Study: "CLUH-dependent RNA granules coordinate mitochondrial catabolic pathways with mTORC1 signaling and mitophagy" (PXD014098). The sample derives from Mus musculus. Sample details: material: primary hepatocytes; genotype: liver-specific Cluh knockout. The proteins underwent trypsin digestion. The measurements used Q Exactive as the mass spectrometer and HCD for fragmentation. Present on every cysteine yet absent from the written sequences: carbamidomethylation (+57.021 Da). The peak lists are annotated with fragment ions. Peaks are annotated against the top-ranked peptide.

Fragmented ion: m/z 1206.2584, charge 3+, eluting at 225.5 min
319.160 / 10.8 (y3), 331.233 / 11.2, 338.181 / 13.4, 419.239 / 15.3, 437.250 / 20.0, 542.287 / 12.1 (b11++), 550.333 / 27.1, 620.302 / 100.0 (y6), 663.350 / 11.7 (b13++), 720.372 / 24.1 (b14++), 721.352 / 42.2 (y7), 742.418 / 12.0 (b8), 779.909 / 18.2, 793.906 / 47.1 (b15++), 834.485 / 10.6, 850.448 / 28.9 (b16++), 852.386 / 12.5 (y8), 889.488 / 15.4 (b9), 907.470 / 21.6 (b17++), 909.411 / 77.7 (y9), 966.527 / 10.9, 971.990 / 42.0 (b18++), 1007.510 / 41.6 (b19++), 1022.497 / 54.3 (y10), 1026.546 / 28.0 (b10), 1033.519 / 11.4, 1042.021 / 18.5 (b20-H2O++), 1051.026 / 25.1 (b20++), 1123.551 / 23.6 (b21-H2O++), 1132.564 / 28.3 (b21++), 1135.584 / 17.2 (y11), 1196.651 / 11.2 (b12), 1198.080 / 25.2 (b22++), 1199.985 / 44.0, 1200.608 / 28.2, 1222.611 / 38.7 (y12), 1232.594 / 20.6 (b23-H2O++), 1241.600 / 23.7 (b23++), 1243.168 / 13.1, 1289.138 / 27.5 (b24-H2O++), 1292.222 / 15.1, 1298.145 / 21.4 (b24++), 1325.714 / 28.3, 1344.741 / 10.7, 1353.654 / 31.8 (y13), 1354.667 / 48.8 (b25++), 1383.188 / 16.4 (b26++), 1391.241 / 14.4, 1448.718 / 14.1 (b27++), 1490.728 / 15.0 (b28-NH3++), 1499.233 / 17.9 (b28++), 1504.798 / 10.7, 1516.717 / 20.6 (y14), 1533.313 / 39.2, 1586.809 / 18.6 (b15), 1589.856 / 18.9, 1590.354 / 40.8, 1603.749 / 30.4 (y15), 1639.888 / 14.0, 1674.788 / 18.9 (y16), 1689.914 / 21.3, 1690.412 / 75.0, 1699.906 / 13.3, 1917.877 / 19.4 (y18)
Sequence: ISATGRGVFHGIENFINEASYMSILGMTPGFGDK
P(correct): 99%
Modified residues: none
Calculated mass: 3615.7490 Da
Intensity explained: 68%
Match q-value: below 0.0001
Organism: Mus musculus
Neutral mass: 3615.753 Da
Residues the ladder does not order: I1-V8, P29-F31, G32-K34
Likely co-fragmented peptide: HVTVIGGGLMGAGIAQVAAATGHTVVLVDQTEDILAK (3+), giving y3 331.233, b3 338.181, b4 437.250, b5 550.333, b9 834.485